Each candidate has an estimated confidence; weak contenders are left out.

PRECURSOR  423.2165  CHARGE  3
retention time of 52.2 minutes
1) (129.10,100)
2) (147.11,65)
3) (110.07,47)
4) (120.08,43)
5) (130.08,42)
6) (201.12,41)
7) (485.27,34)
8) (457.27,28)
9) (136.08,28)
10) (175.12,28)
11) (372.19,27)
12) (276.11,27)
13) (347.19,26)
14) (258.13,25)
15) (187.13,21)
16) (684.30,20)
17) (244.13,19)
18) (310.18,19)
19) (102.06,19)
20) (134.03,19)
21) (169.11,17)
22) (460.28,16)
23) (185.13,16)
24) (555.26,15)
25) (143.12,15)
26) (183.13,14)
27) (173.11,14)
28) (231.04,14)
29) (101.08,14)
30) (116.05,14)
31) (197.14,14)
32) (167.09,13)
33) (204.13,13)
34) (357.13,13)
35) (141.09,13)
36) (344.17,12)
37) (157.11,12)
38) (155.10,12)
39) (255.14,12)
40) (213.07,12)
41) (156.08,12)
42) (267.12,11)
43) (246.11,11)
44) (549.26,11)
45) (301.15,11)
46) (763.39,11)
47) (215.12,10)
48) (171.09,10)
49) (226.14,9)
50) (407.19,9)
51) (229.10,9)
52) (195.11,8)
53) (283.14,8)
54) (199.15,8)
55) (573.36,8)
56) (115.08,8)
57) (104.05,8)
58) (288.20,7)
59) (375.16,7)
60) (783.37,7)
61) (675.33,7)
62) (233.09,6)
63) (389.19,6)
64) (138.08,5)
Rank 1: KGDAIVEMNYK - 0.99
Modified residues: none | Theoretical neutral mass: 1266.6278 Da | Precursor error: -0.1 ppm | Share of listed intensity explained: 23% | Bonds covered: 7 of 10 | Order not shown by the fragments: K1-D3, M8-N9
Labelled peaks:
1) (129.10,100) unknown
2) (147.11,65) y1
3) (110.07,47) unknown
4) (120.08,43) unknown
5) (130.08,42) unknown
6) (201.12,41) unknown
7) (485.27,34) b5
8) (457.27,28) unknown
9) (136.08,28) imm Y
10) (175.12,28) unknown
11) (372.19,27) b4
12) (276.11,27) unknown
13) (347.19,26) unknown
14) (258.13,25) unknown
15) (187.13,21) unknown
16) (684.30,20) y5
17) (244.13,19) unknown
18) (310.18,19) y2
19) (102.06,19) imm E
20) (134.03,19) unknown
21) (169.11,17) unknown
22) (460.28,16) unknown
23) (185.13,16) unknown
24) (555.26,15) y4
25) (143.12,15) unknown
26) (183.13,14) unknown
27) (173.11,14) unknown
28) (231.04,14) unknown
29) (101.08,14) unknown
30) (116.05,14) unknown
31) (197.14,14) unknown
32) (167.09,13) unknown
33) (204.13,13) unknown
34) (357.13,13) unknown
35) (141.09,13) unknown
36) (344.17,12) unknown
37) (157.11,12) unknown
38) (155.10,12) unknown
39) (255.14,12) unknown
40) (213.07,12) unknown
41) (156.08,12) unknown
42) (267.12,11) unknown
43) (246.11,11) unknown
44) (549.26,11) unknown
45) (301.15,11) b3
46) (763.39,11) unknown
47) (215.12,10) unknown
48) (171.09,10) unknown
49) (226.14,9) unknown
50) (407.19,9) y3-NH3
51) (229.10,9) unknown
52) (195.11,8) unknown
53) (283.14,8) b3-H2O
54) (199.15,8) unknown
55) (573.36,8) unknown
56) (115.08,8) unknown
57) (104.05,8) imm M
58) (288.20,7) unknown
59) (375.16,7) unknown
60) (783.37,7) y6
61) (675.33,7) unknown
62) (233.09,6) unknown
63) (389.19,6) unknown
64) (138.08,5) unknown

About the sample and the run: This one is from Campylobacter jejuni subsp. jejuni 81116. Experimental condition: strain: 81116; genome: CP000814; material: cells; extract: periplasmic proteins (osmotic shock, TCA precipitation); medium: BHI with 5% fetal bovine serum; time: 16-18 h; setting: microaerobic, 37 °C. Enzyme used for proteolysis: trypsin. Recorded on Q Exactive.